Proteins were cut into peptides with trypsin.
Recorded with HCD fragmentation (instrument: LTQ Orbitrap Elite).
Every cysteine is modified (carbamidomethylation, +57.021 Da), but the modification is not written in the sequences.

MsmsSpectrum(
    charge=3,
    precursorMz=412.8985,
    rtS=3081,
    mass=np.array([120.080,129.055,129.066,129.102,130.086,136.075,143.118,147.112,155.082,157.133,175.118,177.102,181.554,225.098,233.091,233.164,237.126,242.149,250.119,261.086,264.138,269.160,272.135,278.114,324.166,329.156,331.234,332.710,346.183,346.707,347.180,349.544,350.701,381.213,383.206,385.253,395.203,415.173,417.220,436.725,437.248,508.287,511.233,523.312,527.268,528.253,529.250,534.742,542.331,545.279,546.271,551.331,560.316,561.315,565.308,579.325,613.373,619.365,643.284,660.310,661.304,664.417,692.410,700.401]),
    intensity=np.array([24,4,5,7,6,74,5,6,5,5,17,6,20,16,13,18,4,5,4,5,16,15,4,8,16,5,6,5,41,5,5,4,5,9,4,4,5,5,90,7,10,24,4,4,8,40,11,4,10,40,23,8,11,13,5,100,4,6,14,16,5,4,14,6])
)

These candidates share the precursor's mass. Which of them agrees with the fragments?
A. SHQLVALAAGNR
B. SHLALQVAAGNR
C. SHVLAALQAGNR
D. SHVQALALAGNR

Answer: C
Matched ions (b and y): 5 for A, 4 for B, 11 for C and 5 for D.

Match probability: 99%
Assigned peaks: 129.066 is int AG | 175.118 is y(1) | 225.098 is b(2) | 242.149 is int LQ | 272.135 is y(2)-NH3 | 324.166 is b(3) | 329.156 is y(3)-NH3 | 346.183 is y(3) | 346.707 is b(7) 2+ | 417.220 is y(4) | 437.248 is b(4) | 508.287 is b(5) | 528.253 is y(5)-NH3 | 545.279 is y(5) | 551.331 is a(6) | 561.315 is b(6)-H2O | 579.325 is b(6) | 664.417 is a(7) | 692.410 is b(7)